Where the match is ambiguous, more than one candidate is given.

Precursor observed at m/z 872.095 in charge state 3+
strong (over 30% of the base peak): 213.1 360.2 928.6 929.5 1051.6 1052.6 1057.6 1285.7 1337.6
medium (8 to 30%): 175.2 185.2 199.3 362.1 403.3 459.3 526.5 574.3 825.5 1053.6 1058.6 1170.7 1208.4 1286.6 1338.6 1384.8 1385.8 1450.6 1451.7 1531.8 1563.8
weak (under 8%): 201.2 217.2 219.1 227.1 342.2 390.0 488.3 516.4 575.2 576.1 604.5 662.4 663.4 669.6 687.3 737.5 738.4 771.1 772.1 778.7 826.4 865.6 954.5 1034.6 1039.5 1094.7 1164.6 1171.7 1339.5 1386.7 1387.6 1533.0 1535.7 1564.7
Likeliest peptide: RVFIM[Oxidation]DSC[Nethylmaleimide]DELIPEYLNFIR (very high, 99%)
Mods: oxidation on M5 and N-ethylmaleimide on C8; Monoisotopic mass: 2613.2607 Da; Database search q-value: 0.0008; Neutral mass: 2613.263 Da; Order not shown by the fragments: R1-F3, M5-S7, C8-E10, L16-I19
Ion assignments:
m/z 175.2: y1
m/z 403.3: b3
m/z 488.3: a4
m/z 516.4: b4
m/z 526.5: y8^2
m/z 662.4: y5
m/z 669.6: b10^2
m/z 825.5: y6
m/z 826.4: y6 iso1
m/z 865.6: b7
m/z 954.5: y7
m/z 1051.6: y8
m/z 1052.6: y8 iso1
m/z 1164.6: y9
m/z 1337.6: b10
m/z 1338.6: b10 iso1
m/z 1450.6: b11
m/z 1451.7: b11 iso1
m/z 1563.8: b12
m/z 1564.7: b12 iso1

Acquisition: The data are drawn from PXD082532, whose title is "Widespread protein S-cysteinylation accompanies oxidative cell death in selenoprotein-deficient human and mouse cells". Species in the dataset: Homo sapiens and Mus musculus. The sample: extract: in-gel tryptic digest. The proteins had been digested by trypsin. Run on Orbitrap Fusion Lumos, fragmented with HCD. Fragment m/z values are accurate only to about 0.5.